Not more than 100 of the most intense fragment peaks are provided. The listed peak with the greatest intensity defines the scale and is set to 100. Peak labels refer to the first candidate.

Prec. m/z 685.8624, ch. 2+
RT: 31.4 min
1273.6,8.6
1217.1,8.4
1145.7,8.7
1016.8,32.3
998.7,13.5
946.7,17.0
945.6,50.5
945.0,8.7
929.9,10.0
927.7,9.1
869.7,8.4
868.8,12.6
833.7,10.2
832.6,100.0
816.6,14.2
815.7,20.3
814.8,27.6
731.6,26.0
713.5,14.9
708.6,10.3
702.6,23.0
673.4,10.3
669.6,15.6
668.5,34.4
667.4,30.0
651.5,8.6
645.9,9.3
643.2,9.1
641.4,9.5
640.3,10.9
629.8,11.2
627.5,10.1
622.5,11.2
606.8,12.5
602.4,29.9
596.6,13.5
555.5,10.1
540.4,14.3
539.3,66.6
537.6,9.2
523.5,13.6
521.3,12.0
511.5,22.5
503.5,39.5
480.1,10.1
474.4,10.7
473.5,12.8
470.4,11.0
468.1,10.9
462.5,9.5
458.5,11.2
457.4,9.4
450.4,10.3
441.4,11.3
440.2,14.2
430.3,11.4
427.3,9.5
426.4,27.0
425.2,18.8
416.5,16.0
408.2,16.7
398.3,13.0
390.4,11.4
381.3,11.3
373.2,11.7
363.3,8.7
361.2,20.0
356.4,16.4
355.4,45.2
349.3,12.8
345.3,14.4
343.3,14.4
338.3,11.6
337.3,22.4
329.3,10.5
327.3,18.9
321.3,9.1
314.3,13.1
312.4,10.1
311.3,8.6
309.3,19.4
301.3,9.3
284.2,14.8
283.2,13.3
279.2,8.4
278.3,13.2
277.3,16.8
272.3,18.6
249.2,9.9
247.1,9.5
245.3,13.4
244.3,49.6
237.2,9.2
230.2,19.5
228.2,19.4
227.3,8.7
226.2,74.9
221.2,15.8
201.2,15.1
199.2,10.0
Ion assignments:
226.2  b3
244.3  y2
327.3  a4 or y3-H2O
337.3  b4-H2O
345.3  y3
355.4  b4
398.3  a5 or y4-H2O
416.5  y4
426.4  b5
427.3  b5 iso1
503.5  y5
511.5  a6
521.3  b6-H2O
539.3  b6
540.4  b6 iso1
602.4  y6
622.5  b7-H2O
640.3  b7
731.6  y7
832.6  y8
833.7  y8 iso1
945.6  y9
946.7  y9 iso1
1016.8  y10
1145.7  y11
Putative IDs: {"PGAEALTEVSATPK": 0.90, "EPSKPTETEKPK": 0.05}
Different peptides fit this precursor.
Mods: none
Elemental formula: C59H99N15O22
Calculated mass: 1369.7089 Da
Precursor mass error: +1.0 ppm
Share of listed intensity explained: 43%
Measured neutral mass: 1369.710 Da
Stretches of unproven order: P1-A3, P13-K14

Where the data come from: The analysed material came from Mus musculus. The study asks how loss of protamine 2 causes secondary sperm defects in mice. Epididymal sperm proteomes of Prm2-deficient, heterozygous and wild-type males were compared by label-free quantitative proteomics. The sample was digested using trypsin. Spectra were recorded on LTQ Orbitrap Elite using CID fragmentation. Expect fragment mass errors of up to 0.5 m/z.